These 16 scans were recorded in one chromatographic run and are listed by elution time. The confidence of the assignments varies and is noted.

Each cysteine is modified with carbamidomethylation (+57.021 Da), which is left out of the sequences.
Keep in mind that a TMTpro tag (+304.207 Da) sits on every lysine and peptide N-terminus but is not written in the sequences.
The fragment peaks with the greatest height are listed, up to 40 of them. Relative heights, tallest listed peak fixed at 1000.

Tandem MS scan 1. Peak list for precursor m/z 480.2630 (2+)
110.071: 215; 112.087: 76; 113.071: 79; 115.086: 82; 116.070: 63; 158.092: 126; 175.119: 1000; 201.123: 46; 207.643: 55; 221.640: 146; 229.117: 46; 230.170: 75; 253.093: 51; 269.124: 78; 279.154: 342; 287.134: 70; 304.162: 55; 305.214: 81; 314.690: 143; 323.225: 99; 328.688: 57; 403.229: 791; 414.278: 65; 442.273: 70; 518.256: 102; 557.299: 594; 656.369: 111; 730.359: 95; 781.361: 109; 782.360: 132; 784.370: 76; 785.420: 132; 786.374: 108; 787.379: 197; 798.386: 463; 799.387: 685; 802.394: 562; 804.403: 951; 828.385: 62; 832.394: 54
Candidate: unknown

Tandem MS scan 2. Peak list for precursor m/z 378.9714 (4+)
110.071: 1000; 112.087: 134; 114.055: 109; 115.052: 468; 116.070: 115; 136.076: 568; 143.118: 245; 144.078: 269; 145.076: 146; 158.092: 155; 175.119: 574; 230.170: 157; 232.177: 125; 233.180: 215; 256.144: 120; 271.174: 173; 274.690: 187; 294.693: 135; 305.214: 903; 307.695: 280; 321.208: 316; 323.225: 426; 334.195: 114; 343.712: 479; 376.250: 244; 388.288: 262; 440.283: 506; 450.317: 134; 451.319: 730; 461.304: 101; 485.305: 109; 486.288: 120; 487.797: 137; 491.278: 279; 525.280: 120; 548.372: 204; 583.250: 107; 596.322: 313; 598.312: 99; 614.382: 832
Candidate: unknown

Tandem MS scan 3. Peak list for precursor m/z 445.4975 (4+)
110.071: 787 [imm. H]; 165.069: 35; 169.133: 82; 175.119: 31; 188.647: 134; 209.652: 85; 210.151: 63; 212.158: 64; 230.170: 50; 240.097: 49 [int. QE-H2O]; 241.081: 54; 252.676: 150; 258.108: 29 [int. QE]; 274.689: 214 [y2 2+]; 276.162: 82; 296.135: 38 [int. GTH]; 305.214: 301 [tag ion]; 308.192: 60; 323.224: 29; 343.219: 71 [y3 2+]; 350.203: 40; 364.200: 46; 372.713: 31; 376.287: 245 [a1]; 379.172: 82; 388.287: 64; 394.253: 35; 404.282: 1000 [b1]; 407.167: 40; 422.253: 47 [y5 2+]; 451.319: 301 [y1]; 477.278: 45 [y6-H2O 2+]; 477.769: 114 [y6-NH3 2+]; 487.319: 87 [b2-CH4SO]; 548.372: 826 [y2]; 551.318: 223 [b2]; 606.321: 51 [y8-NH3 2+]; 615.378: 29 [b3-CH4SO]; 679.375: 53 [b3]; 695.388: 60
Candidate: VM[Oxidation]QEQGTHPK
Probability: 99%
Calculated monoisotopic mass: 1777.9642 Da
Matched intensity: 77%
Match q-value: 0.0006

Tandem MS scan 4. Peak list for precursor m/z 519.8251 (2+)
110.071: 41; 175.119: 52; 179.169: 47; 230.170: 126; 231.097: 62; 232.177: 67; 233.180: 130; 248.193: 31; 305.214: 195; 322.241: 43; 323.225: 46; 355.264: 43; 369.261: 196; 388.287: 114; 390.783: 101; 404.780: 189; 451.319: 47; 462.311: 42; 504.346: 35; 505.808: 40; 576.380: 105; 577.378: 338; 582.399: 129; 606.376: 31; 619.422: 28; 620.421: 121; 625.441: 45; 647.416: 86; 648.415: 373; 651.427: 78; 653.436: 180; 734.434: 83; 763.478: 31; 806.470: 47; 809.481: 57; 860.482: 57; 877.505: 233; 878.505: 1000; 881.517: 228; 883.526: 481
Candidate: not identified

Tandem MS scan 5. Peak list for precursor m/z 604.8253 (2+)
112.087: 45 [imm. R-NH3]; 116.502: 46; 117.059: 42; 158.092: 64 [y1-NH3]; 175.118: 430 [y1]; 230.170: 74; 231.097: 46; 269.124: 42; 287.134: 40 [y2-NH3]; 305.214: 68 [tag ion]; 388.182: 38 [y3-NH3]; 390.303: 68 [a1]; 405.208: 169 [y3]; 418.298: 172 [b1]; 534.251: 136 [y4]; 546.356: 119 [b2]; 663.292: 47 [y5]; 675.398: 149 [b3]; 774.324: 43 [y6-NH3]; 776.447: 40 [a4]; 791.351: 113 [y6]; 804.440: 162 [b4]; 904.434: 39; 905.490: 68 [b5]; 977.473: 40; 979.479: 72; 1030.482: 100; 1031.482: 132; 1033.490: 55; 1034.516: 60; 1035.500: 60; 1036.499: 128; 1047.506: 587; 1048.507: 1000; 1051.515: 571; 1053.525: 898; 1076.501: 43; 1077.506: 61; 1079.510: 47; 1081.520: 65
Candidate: IQEETER
Probability: 99%
Calculated monoisotopic mass: 1207.6369 Da
Matched intensity: 32%
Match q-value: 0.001

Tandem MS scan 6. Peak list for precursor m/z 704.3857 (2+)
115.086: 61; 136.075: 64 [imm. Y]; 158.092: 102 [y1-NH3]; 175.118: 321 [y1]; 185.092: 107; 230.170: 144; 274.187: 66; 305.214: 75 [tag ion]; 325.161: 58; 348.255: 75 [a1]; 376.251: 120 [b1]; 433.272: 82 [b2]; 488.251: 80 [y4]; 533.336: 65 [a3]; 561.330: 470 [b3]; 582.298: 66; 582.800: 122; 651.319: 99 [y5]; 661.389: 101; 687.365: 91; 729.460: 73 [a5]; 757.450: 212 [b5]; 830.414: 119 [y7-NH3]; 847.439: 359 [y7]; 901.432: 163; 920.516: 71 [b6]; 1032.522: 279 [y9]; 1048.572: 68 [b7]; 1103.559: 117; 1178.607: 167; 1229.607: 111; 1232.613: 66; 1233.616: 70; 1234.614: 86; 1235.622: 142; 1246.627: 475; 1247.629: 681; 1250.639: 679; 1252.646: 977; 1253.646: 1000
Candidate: AGQPVYQQGR
Probability: 99%
Calculated monoisotopic mass: 1406.7591 Da
Matched intensity: 33%
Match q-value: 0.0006

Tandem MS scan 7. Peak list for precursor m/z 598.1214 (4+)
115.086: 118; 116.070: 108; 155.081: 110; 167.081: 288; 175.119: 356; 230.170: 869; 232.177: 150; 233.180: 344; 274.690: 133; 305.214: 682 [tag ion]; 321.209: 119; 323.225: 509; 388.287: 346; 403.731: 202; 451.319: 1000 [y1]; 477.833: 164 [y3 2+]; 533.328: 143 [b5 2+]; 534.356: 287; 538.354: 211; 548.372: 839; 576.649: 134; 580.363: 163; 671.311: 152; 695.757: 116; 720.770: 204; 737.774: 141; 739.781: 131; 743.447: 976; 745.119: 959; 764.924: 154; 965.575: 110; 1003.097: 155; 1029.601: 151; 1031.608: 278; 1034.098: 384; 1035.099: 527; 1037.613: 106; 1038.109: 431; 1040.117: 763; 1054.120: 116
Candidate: KAEGAQNQAKK
Probability: 90%
Calculated monoisotopic mass: 2388.4595 Da
Matched intensity: 15%
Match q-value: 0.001

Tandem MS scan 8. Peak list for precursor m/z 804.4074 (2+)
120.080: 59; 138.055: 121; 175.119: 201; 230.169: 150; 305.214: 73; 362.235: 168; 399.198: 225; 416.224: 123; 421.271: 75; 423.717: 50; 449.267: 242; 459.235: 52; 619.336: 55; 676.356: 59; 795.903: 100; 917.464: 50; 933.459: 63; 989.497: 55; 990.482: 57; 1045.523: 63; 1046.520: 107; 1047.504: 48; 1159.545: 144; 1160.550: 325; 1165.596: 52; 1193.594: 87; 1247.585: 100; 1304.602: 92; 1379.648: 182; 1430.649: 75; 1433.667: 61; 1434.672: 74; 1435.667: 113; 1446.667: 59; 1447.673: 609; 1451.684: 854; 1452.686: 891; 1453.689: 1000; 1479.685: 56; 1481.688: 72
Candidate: no reliable match

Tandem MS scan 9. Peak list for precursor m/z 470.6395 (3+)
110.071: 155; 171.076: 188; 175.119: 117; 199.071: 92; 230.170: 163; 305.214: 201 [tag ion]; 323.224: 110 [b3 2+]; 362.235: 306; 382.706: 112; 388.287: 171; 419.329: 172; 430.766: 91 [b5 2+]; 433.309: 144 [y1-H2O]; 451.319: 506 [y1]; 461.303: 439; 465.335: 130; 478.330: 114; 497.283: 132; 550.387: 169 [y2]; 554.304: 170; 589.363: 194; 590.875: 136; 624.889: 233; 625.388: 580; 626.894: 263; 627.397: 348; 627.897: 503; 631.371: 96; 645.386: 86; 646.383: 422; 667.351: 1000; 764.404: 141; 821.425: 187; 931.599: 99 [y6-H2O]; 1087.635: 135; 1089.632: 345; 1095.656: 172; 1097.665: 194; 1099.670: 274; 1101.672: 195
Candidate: RIASQVK
Probability: 45%
Competing matches: something else 55%

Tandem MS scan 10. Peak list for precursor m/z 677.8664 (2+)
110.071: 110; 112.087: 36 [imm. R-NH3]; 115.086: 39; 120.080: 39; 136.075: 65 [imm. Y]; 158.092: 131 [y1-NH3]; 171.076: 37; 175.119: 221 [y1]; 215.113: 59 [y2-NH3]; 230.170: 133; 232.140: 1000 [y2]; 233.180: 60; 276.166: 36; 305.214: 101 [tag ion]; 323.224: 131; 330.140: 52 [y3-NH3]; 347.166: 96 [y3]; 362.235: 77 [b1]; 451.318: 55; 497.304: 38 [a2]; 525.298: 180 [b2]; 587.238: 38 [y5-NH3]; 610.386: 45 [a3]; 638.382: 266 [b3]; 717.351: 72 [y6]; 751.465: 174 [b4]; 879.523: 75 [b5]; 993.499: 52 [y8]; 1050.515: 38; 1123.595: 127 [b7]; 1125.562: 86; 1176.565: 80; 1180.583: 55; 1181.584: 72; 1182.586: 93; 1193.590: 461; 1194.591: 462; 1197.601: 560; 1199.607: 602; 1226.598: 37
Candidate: GYILQEDGR
Probability: 99%
Calculated monoisotopic mass: 1353.7213 Da
Matched intensity: 48%
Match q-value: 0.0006

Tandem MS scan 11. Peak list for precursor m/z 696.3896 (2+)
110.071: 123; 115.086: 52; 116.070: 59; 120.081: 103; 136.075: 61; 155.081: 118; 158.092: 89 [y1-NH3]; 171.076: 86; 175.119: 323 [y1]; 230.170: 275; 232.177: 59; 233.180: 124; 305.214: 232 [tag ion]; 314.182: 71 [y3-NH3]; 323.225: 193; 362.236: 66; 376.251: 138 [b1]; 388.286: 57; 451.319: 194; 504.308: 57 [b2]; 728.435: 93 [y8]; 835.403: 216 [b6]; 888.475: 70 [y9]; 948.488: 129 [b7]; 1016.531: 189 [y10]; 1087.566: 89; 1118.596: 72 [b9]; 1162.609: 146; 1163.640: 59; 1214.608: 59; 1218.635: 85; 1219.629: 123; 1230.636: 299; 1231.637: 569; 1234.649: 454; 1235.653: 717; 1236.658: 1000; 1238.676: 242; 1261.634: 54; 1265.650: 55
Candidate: AQCGGGLLGVR
Probability: 99%
Calculated monoisotopic mass: 1390.7676 Da
Matched intensity: 23%
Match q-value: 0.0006

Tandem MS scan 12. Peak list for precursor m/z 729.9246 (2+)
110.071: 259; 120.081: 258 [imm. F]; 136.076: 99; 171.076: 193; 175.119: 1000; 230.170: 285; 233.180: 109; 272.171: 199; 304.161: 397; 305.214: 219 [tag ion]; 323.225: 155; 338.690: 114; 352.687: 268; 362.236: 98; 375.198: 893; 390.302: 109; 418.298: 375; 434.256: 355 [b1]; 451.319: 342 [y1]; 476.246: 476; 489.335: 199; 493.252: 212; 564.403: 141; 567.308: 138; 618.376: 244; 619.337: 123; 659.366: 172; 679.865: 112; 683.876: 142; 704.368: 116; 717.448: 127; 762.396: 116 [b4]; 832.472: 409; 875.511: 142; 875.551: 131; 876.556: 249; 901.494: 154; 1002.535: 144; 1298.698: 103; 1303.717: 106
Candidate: EAQEVFK
Probability: 60%
Competing matches: EIAQDFK 30%
Different peptides fit this precursor.

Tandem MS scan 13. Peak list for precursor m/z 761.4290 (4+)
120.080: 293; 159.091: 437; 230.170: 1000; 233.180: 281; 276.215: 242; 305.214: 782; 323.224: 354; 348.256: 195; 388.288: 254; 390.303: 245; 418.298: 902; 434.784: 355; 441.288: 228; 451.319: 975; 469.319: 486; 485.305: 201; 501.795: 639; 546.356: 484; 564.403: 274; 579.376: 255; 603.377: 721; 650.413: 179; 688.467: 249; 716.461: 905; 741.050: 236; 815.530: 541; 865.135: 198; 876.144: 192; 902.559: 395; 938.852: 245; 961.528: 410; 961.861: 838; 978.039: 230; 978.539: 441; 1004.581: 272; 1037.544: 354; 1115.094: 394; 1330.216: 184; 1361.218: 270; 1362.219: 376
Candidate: unassigned

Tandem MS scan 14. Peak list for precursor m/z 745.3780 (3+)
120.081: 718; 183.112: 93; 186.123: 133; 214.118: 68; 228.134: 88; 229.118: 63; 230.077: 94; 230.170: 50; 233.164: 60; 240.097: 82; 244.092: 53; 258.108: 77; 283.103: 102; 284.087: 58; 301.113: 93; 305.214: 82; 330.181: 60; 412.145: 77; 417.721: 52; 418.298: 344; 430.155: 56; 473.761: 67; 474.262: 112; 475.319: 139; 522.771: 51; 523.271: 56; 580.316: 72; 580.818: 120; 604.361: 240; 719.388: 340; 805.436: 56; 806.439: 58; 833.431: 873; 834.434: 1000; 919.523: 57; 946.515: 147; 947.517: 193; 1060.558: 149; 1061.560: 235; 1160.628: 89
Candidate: no reliable match

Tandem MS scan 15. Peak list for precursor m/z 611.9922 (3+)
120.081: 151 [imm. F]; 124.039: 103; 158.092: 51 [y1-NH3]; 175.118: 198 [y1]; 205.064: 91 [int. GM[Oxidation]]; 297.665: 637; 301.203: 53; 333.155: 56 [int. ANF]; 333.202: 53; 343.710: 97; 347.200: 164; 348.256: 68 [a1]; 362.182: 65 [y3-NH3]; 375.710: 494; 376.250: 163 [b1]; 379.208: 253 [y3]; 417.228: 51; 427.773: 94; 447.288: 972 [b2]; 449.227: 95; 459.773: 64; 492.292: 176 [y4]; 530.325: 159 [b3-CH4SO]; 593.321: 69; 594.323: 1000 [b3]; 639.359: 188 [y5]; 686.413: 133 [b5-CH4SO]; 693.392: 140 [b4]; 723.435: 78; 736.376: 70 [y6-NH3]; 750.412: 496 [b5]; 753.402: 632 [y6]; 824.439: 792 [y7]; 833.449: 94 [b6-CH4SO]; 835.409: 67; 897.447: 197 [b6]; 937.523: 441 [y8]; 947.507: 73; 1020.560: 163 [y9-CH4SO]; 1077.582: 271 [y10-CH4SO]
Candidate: AAM[Oxidation]VGM[Oxidation]LANFLGFR
Probability: 99%
Calculated monoisotopic mass: 1832.9602 Da
Matched intensity: 76%
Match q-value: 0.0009

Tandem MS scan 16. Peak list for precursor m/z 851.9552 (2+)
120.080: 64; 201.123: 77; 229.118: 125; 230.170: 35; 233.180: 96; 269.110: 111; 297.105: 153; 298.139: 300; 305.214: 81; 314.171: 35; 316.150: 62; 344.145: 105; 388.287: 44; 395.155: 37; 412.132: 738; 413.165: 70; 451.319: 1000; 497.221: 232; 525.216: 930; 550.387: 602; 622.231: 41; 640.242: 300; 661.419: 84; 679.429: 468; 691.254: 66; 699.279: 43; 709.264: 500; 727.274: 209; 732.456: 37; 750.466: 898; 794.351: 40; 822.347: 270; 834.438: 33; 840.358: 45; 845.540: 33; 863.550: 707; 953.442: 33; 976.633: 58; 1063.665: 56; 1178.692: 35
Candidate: unassigned

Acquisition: Taxonomy: Homo sapiens. The protease used was trypsin. Measured on Orbitrap Exploris 480 (HCD).